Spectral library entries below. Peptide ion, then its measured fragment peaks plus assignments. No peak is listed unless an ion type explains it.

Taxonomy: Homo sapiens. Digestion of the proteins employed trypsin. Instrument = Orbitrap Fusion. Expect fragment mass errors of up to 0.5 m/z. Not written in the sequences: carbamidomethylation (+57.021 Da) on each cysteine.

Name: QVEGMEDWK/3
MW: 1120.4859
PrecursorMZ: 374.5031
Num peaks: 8
147.12 64 y1+
273.05 35 b5++
289.08 62 y4++
354.75 22 y5++
357.38 100 b3+
358.45 33 b3+ isotope
448.31 25 y3+
497.35 15 y8++
Conf.: strong, 95%